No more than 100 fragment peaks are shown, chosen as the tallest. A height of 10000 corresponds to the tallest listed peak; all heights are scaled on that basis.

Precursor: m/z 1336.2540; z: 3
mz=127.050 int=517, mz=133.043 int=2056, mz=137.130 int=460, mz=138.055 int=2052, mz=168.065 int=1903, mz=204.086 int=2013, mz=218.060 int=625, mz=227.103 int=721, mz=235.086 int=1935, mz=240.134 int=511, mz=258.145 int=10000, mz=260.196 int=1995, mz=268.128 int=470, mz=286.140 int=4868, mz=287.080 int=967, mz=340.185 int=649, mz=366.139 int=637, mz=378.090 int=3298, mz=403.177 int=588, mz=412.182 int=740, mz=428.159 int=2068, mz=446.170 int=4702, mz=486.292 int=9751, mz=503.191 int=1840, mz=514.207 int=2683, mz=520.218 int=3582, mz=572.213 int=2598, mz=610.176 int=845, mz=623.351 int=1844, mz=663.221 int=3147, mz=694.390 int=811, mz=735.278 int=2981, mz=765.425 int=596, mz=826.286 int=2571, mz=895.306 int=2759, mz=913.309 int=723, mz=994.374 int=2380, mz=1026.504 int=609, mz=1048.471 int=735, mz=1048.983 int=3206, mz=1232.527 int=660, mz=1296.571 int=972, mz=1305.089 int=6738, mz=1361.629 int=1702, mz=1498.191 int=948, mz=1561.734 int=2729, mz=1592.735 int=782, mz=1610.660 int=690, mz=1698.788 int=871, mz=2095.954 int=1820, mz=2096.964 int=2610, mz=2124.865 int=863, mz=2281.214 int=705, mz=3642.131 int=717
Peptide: (cam)-DLC(cam)GC(cam)YSVSSVLPGC(cam)AQPWNHGETFTC(cam)TAAHPELK (0.75)
Measured neutral mass: 4005.740 Da
Matched peaks: 258.145: a2 | 486.292: y4 | 1305.089: y23^2+ | 286.140: b2 | 446.170: b3 | 378.090: int(C(cam)GC(cam)) | 663.221: b5 | 895.306: b7-18 | 1561.734: y14 | 514.207: int(PGC(cam)AQ) | 2096.964: y18 13C | 826.286: b6 | 994.374: b8-18 | 428.159: b3-18 | 133.043: imm(C(cam)) | 260.196: y2 | 623.351: y5 | 503.191: b4 | 2095.954: y18 | 1361.629: y24^2+ | 1296.571: y23-17^2+ | 1498.191: y27^2+ | 1698.788: y15 | 694.390: y6 | 913.309: b7 | 227.103: int(PE) | 340.185: int(PEL) | 218.060: int(C(cam)G) | 1026.504: y9 | 765.425: y7 | 268.128: b2-18

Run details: Material from Homo sapiens was analysed. Recorded for this sample: material: sputum. Proteins were proteolysed with trypsin. Data were collected on Q Exactive HF.